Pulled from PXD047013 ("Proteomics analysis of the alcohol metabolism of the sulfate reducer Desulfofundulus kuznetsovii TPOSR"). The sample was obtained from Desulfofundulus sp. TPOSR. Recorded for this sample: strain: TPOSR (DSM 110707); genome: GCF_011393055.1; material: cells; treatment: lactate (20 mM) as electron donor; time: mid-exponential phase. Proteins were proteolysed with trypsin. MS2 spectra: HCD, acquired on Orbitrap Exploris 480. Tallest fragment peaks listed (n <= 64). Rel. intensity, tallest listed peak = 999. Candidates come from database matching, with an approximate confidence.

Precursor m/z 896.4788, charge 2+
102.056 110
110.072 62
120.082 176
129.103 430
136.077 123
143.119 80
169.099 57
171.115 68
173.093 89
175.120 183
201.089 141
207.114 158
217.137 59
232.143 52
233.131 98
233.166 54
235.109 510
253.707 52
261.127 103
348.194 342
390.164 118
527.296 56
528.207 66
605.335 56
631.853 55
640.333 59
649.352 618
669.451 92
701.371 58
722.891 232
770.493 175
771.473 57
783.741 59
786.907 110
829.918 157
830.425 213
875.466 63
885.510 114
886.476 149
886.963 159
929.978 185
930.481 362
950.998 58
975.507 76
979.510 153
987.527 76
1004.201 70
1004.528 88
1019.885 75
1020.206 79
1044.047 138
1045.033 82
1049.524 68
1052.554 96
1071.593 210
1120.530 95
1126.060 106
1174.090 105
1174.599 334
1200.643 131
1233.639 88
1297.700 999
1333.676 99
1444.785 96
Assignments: E immonium (102.056), F immonium (120.082), Y immonium (136.077), y1 (175.120), a2 (207.114), y2 (232.143), b2 (235.109), b3 (348.194), y9-H2O²⁺ (527.296), y11²⁺ (649.352), y6 (669.451), y12²⁺ (722.891), y7 (770.493), y9 (1071.593), y10 (1200.643), y11 (1297.700)
Proposed sequence: AYLFPEWDTPIKVGR
Match probability: 0.99
Modified residues: none
Molecular formula: C86H126N20O22
Mass error: +4.2 ppm
Cleavages seen: 9 of 14
Protein: Glutamate synthase (NADPH/NADH) small chain (SAMN02745219_02206, A0A1M6I5E3)
Protein positions: 271-285
Measured neutral mass: 1790.943 Da